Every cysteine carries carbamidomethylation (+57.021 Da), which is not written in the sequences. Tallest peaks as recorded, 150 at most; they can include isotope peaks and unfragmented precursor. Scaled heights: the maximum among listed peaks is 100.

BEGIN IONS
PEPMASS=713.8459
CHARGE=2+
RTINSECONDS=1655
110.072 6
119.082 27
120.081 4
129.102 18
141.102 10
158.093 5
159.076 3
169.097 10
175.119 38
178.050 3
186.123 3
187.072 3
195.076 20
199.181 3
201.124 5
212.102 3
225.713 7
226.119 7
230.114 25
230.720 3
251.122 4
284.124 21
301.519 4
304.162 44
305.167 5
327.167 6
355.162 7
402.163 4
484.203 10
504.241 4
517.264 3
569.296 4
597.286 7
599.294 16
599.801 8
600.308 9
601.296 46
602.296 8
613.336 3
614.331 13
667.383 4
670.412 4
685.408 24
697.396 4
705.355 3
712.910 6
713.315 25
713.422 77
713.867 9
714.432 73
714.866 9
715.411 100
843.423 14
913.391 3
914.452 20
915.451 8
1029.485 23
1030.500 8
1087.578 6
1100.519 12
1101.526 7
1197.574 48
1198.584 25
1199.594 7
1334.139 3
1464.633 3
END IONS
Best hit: TQPADAELPAEER - confident, 99%
Modified residues: none | Formula: C59H95N17O24 | Precursor mass error: +2.6 ppm | Matched intensity: 48% | Bond coverage: 9 of 12 | Order not fixed by the main ion series: T1-Q2, E7-L8, A10-E11
Labelled peaks: 141.102 int PA-CO | 158.093 y1-NH3 | 159.076 int AD-CO | 169.097 int PA | 175.119 y1 | 187.072 int AD | 212.102 b2-H2O | 226.119 int QP | 230.114 b2 | 284.124 int PAD | 304.162 y2 | 305.167 y2 M+1 | 327.167 b3 | 355.162 int PADA | 484.203 int PADAE | 504.241 y4 | 597.286 int PADAEL | 599.294 y11 2+ | 599.801 y11 2+ M+1 | 600.308 y11 2+ M+2 | 601.296 y5 | 602.296 y5 M+1 | 843.423 y7 | 914.452 y8 | 915.451 y8 M+1 | 1029.485 y9 | 1100.519 y10 | 1101.526 y10 M+1 | 1197.574 y11 | 1198.584 y11 M+1 | 1199.594 y11 M+2

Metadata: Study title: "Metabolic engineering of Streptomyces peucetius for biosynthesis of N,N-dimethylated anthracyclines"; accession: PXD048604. The biological source of the sample is Streptomyces peucetius subsp. caesius. The enzyme used for digestion was trypsin. Instrument used: Q Exactive HF. Fragmentation used: HCD.